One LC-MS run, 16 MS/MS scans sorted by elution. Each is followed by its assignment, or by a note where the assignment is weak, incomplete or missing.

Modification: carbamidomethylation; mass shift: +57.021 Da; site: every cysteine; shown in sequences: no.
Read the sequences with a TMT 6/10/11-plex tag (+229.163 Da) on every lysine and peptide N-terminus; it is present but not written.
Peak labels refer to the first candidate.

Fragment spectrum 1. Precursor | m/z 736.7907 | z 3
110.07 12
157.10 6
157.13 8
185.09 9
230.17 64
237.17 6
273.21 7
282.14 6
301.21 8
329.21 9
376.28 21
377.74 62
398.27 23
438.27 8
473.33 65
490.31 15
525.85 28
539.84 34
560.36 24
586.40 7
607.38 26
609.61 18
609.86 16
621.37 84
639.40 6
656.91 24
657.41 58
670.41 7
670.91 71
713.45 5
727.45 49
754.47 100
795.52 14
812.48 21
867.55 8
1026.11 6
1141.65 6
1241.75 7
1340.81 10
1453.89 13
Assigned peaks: 110.07 immonium H, 157.10 internal PS-CO, 185.09 internal PS, 230.17 tag ion, 237.17 y2^2, 273.21 a1, 282.14 internal PPS, 301.21 b1, 329.21 y4^2, 376.28 y1, 377.74 y5^2, 398.27 b3^2, 438.27 b2, 473.33 y2, 490.31 b5^2, 539.84 b6^2, 560.36 y3, 621.37 b7^2, 639.40 y4-H2O, 657.41 y4, 670.91 b8^2, 727.45 b9^2, 754.47 y5, 795.52 b3, 867.55 y6, 1241.75 b7, 1340.81 b8, 1453.89 b9
ID: AHKPSVYVLPPSPK as its M+1 isotope, 0.99
Explained intensity: 82%
Bond coverage: 12 of 13

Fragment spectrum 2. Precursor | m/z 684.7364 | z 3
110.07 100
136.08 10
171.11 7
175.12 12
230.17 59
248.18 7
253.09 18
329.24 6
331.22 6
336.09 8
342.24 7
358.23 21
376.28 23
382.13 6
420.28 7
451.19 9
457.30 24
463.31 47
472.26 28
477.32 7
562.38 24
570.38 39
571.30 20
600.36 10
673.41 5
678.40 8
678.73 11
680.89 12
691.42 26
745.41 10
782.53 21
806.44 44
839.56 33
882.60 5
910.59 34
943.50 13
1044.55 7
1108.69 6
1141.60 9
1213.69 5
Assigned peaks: 110.07 immonium H, 230.17 tag ion, 253.09 internal HD, 358.23 b1, 376.28 y1, 382.13 internal HDE, 451.19 internal PTHD, 457.30 b2, 463.31 y2, 472.26 y6^2, 562.38 y3, 570.38 b3, 571.30 y8^2, 673.41 y4-H2O, 678.40 precursor-H2O^3, 678.73 precursor-NH3^3, 680.89 b11^2, 691.42 y4, 745.41 b12^2, 782.53 b5, 806.44 y5, 839.56 b6, 882.60 a7, 910.59 b7, 943.50 y6, 1044.55 y7, 1108.69 b9, 1141.60 y8
ID: QVLLVGAPTHDEVSK as its M+1 isotope, 0.99
Explained intensity: 88%
Bond coverage: 13 of 14
From protein: Phosphatidylinositol-glycan-specific phospholipase D (GPLD1, A0A8P0PCS1)
Protein's organism: Canis lupus

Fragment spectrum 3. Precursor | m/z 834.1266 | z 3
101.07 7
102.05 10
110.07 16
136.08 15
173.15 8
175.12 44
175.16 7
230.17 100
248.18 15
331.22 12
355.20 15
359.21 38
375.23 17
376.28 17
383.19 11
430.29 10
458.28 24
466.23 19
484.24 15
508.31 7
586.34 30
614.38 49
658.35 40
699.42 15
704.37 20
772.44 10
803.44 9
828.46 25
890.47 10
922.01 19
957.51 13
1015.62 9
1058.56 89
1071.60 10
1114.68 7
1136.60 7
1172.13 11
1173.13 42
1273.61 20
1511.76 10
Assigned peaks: 101.07 immonium Q, 102.05 immonium E, 175.12 y1, 230.17 tag ion, 331.22 a1, 359.21 b1, 375.23 y3, 430.29 a2, 458.28 b2, 586.34 b3, 699.42 b4, 772.44 y13^2, 828.46 b5, 957.51 b6
ID: EVQLEESGEDLVKPGGSLR, 0.40

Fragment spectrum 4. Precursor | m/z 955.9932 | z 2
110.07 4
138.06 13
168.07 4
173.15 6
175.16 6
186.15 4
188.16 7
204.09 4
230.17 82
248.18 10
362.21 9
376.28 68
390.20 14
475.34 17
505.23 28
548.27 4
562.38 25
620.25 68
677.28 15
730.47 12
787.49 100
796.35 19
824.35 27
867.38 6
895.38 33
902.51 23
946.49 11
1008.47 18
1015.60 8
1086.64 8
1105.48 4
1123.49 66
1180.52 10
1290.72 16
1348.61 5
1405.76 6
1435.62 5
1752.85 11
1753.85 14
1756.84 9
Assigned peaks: 230.17 tag ion, 362.21 a1, 376.28 y1, 390.20 b1, 475.34 y2, 505.23 b2, 562.38 y3, 620.25 b3, 677.28 b4, 730.47 y5, 787.49 y6, 796.35 a5, 824.35 b5, 895.38 b6, 902.51 y7, 946.49 precursor-H2O^2, 1008.47 b7, 1015.60 y8, 1086.64 y9, 1105.48 b8-H2O, 1123.49 b8, 1180.52 b9, 1290.72 y11, 1348.61 b11, 1405.76 y12
ID: CDDGFAIDGPASVK as its M+1 isotope, 0.99
Explained intensity: 87%
Bond coverage: 12 of 13
From protein: Complement factor H (CFH, A0A8C0S2A6)
Protein's organism: Canis lupus

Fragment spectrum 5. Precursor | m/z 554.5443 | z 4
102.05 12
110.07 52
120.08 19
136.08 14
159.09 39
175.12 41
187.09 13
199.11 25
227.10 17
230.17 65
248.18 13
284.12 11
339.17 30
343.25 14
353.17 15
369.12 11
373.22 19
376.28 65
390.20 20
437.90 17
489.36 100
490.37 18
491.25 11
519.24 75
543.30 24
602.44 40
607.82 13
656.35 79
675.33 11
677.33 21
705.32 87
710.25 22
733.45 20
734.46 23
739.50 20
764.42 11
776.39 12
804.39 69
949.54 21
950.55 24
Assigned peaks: 102.05 immonium E, 110.07 immonium H, 159.09 immonium W, 199.11 internal PE-CO, 227.10 internal PE, 230.17 tag ion, 284.12 internal PEG, 376.28 y1, 390.20 b1, 437.90 y9^3, 489.36 y2, 491.25 a2, 519.24 b2, 543.30 y7^2, 602.44 y3, 607.82 y8^2, 656.35 y9^2, 677.33 a3, 705.32 b3, 710.25 internal PEGCEH, 739.50 y4, 776.39 a4, 804.39 b4
ID: CEWVVPEGCEHILK as its M+1 isotope, 0.99
Explained intensity: 74%
Bond coverage: 11 of 13

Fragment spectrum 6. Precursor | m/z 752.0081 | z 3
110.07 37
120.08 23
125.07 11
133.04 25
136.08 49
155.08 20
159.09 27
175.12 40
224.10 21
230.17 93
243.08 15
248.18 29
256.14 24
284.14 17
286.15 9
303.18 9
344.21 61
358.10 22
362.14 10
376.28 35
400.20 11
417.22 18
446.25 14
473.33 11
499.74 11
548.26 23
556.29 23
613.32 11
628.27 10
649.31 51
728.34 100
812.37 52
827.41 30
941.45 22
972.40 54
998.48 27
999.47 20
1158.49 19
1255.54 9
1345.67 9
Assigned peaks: 133.04 immonium C(cam), 136.08 immonium Y, 155.08 internal GP, 159.09 immonium W, 175.12 y1, 230.17 tag ion, 256.14 internal PW-CO, 284.14 internal PW, 286.15 y2-NH3, 303.18 y2, 344.21 b1, 400.20 y3-NH3, 417.22 y3, 548.26 y4, 556.29 b3, 613.32 b4, 628.27 y9^2, 649.31 y5, 728.34 b5, 812.37 y6, 827.41 b6, 941.45 b7, 972.40 y7, 998.48 b8, 1158.49 y8, 1255.54 y9
ID: NPDGDVNGPWCYTMNQR as its M+1 isotope, 0.99
Explained intensity: 76%
Bond coverage: 15 of 16
From protein: Plasminogen (PLG, P80009)
Protein's organism: Canis lupus

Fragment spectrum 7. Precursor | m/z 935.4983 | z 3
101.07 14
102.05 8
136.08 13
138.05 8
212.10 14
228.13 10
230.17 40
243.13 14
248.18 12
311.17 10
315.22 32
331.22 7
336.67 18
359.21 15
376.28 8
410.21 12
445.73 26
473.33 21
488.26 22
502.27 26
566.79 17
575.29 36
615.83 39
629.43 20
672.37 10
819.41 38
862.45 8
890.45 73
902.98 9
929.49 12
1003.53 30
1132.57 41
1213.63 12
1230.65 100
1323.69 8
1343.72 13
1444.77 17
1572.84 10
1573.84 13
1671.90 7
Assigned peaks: 101.07 immonium Q, 102.05 immonium E, 228.13 internal VQ, 230.17 tag ion, 243.13 internal LE, 315.22 y3^2, 331.22 a1, 359.21 b1, 376.28 y1, 473.33 y2, 488.26 b2, 575.29 b3, 615.83 y8^2, 629.43 y3, 672.37 y9^2, 819.41 b5, 862.45 a6, 890.45 b6, 929.49 precursor-NH3^3, 1003.53 b7, 1132.57 b8, 1213.63 b9-H2O, 1230.65 y8, 1343.72 y9, 1444.77 y10, 1572.84 y11, 1573.84 b12, 1671.90 y12
ID: EESPFALEVQTLPQTCDRPK as its M+1 isotope, 0.99
Explained intensity: 79%
Bond coverage: 14 of 19
From protein: Alpha-2-macroglobulin (A2M, A0A8C0PDB0)
Protein's organism: Canis lupus

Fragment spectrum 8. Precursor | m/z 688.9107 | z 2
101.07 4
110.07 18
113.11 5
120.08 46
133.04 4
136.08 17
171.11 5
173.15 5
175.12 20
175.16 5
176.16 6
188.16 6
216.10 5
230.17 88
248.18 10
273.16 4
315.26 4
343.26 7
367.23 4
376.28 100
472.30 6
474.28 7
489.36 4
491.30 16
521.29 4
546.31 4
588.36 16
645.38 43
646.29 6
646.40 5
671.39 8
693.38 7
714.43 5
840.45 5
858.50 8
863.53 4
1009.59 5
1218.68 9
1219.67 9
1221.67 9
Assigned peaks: nothing assigned
ID: no reliable match

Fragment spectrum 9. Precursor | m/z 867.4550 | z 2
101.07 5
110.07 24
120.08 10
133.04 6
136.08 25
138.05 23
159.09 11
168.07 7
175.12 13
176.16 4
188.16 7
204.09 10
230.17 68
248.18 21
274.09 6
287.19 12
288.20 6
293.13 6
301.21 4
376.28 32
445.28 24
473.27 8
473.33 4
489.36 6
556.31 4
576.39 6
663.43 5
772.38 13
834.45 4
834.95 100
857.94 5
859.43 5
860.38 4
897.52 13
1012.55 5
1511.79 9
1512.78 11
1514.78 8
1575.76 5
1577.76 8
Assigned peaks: 120.08 immonium F, 159.09 immonium W, 230.17 tag ion, 287.19 b1, 376.28 y1, 445.28 a2, 473.27 b2, 489.36 y2, 556.31 b3-CH4SO, 576.39 y3, 663.43 y4, 772.38 b5-CH4SO, 834.95 precursor-CH4SO^2, 857.94 precursor-H2O^2, 897.52 y6, 1012.55 y7
ID: GWM[Oxidation]TDSFSSLK as its M+1 isotope, 0.99
Explained intensity: 59%
Bond coverage: 8 of 10
From protein: Apolipoprotein C-III (APOC3, P12279)
Protein's organism: Canis lupus

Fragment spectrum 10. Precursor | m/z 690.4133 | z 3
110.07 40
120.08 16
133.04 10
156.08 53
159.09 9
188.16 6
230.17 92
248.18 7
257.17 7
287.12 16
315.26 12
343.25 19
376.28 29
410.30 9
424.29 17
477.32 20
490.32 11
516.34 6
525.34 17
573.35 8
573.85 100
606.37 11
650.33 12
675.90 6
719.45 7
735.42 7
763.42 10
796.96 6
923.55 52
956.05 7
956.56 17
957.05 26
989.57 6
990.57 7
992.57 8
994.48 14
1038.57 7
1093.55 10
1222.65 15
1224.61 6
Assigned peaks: 120.08 immonium F, 230.17 tag ion, 315.26 a1, 343.25 b1, 376.28 y1, 424.29 b3^2, 477.32 y2, 490.32 b2, 516.34 b5^2, 573.85 b6^2, 606.37 y3, 675.90 b8^2, 719.45 y4, 796.96 b10^2, 923.55 y6, 1038.57 y7, 1222.65 y9
ID: LFKPSN[Deamidated]GFLETK, 0.99
Explained intensity: 58%
Bond coverage: 9 of 11

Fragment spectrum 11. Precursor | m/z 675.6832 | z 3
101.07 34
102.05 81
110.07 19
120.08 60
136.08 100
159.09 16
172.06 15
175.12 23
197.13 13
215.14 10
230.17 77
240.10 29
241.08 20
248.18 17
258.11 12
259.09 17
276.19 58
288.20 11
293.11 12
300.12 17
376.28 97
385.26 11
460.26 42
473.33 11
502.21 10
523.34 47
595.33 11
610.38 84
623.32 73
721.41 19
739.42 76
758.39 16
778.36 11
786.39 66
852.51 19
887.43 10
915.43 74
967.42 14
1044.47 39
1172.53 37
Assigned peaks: 101.07 immonium Q, 102.05 immonium E, 120.08 immonium F, 136.08 immonium Y, 230.17 tag ion, 240.10 internal EQ-H2O, 241.08 internal EE-H2O, 258.11 internal EQ, 259.09 internal EE, 293.11 internal EY, 376.28 y1, 460.26 b2, 523.34 y2, 595.33 a3, 610.38 y3, 623.32 b3, 721.41 y4-H2O, 739.42 y4, 758.39 a4, 786.39 b4, 852.51 y5, 887.43 a5, 915.43 b5, 1044.47 b6, 1172.53 b7
ID: TEYYEEQIESFK as its M+1 isotope, 0.99
Explained intensity: 82%
Bond coverage: 10 of 11

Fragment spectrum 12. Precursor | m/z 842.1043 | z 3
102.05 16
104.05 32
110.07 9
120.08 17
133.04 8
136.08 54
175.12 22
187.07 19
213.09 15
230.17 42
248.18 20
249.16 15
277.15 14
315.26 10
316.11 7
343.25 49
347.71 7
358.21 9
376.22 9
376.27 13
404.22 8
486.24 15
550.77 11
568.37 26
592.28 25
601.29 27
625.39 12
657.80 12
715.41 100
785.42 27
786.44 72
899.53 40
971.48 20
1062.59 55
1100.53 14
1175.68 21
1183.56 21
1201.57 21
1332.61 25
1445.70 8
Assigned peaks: 102.05 immonium E, 104.05 immonium M, 133.04 immonium C(cam), 136.08 immonium Y, 175.12 y1, 187.07 internal GE, 230.17 tag ion, 249.16 internal IY-CO, 277.15 internal IY, 315.26 a1, 316.11 internal GEQ[Deamidated], 343.25 b1, 358.21 y7^2, 404.22 y4, 568.37 b3, 625.39 b4, 715.41 y7, 785.42 b5, 786.44 y8, 899.53 y9, 971.48 b7, 1062.59 y10, 1100.53 b8, 1175.68 y11, 1183.56 b9-H2O, 1201.57 b9
ID: LPQGCGEQ[Deamidated]TM[Oxidation]IYLAPTLAASR as its M+1 isotope, 0.90
Explained intensity: 78%
Bond coverage: 14 of 20

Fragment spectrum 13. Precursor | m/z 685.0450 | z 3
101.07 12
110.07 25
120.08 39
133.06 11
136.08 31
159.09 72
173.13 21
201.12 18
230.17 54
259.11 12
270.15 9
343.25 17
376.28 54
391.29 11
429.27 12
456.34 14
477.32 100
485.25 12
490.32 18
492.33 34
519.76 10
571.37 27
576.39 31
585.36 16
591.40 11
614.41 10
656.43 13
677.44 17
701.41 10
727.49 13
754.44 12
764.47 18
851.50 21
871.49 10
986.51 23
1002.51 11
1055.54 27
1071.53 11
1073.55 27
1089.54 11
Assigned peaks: nothing assigned
ID: unassigned

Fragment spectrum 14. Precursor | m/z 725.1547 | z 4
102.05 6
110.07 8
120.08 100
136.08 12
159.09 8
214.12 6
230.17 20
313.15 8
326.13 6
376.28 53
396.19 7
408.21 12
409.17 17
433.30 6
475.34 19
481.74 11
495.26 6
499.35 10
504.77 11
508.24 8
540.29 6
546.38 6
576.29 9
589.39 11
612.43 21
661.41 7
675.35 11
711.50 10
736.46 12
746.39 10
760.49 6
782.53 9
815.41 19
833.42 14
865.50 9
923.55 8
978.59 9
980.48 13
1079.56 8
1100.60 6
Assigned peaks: 102.05 immonium E, 120.08 immonium F, 214.12 internal VN, 230.17 tag ion, 313.15 internal PSGA, 376.28 y1, 475.34 y2, 576.29 b4, 589.39 y3, 675.35 b5, 736.46 y4, 746.39 b6, 815.41 b7-H2O, 833.42 b7, 865.50 y5, 978.59 y6, 980.48 b8, 1079.56 b9
ID: SSDGVASFVVNLPSGATVLEFNVK as its M+2 isotope, 0.98
Explained intensity: 63%
Bond coverage: 12 of 23

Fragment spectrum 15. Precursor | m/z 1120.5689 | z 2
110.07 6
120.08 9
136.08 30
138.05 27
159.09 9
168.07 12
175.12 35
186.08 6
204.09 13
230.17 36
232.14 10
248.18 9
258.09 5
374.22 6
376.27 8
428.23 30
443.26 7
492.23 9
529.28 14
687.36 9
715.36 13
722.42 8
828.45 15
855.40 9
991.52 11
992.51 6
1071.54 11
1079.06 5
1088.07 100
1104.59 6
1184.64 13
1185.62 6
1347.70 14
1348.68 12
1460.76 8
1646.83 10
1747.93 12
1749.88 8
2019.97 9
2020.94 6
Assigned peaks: 136.08 immonium Y, 159.09 immonium W, 175.12 y1, 230.17 tag ion, 428.23 b2-CH4SO, 443.26 y4-NH3, 492.23 b2, 529.28 b3-CH4SO, 715.36 b4-CH4SO, 722.42 y6, 828.45 b5-CH4SO, 1071.54 y9, 1088.07 precursor-CH4SO^2, 1104.59 b7-CH4SO, 1184.64 y10, 1347.70 y11, 1460.76 y12, 1646.83 y13, 1747.93 y14
ID: M[Oxidation]DTWLYLGYEYVTALR as its M+1 isotope, 0.99
Explained intensity: 66%
Bond coverage: 8 of 15

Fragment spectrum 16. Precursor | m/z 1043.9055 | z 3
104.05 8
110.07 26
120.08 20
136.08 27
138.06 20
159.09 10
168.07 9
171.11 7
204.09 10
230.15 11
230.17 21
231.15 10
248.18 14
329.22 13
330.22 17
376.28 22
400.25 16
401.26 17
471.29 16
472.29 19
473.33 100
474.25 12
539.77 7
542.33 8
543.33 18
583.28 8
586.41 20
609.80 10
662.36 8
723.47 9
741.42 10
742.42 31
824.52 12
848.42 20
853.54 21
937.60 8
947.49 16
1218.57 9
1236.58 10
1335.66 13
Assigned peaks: 104.05 immonium M, 110.07 immonium H, 171.11 internal AV, 230.17 tag ion, 376.28 y1, 473.33 y2, 586.41 y3, 662.36 b4, 723.47 y4, 824.52 y5, 848.42 b6, 937.60 y6, 947.49 b7, 1218.57 b10-H2O, 1236.58 b10, 1335.66 b11
ID: GMLMGEVMSAVLSQEGIDILTHLPK as its M+2 isotope, 0.90
Explained intensity: 47%
Bond coverage: 11 of 24

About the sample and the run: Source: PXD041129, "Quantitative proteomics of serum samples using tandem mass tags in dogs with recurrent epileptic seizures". This one is from Canis lupus. Serum proteomes of dogs were compared across four groups: healthy controls, idiopathic epilepsy with antiepileptic medication, idiopathic epilepsy without medication, and structural epilepsy. Samples were labeled with TMT six-plex and pooled with an internal standard. Conditions of this sample: material: serum. Proteins were digested with trypsin. Data acquired on Q Exactive.